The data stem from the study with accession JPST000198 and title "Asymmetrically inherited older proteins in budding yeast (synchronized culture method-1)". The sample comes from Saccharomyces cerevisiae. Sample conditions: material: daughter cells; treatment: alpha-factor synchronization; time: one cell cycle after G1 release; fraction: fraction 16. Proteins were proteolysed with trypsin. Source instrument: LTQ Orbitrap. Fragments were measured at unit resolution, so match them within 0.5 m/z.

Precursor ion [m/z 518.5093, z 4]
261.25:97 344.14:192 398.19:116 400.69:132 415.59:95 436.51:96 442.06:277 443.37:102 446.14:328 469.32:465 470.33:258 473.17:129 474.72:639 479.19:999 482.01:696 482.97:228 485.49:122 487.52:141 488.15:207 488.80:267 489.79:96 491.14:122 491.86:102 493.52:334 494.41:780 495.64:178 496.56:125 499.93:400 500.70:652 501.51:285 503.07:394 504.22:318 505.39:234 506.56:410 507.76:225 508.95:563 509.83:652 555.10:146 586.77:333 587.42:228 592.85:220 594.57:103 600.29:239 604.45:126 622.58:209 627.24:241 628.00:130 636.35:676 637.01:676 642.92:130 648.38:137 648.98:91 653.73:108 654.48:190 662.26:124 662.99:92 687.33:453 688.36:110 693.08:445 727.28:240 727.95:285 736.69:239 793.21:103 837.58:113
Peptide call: TGHITTHHTDAVLSMAHNK (0.99)
Chemical formula: C87H139N29O28S
Monoisotopic mass: 2070.0065 Da
Mass error: +0.8 ppm
Explained intensity: 20%
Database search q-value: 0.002
Protein match: Periodic tryptophan protein 1 (PWP1, P21304)
Location: 278-296
Species: Saccharomyces cerevisiae
Observed mass: 2070.008 Da
Residues the ladder does not order: T1-H7, T9-A11, N18-K19
Ions assigned:
261.25 → y(2)
398.19 → y(3)
443.37 → b(8)²⁺
469.32 → y(4)
586.77 → b(11)²⁺
600.29 → y(5)
636.35 → b(12)²⁺
662.26 → y(12)²⁺
687.33 → y(6)
688.36 → y(6)+i
693.08 → b(13)²⁺
736.69 → b(14)²⁺
837.58 → b(16)²⁺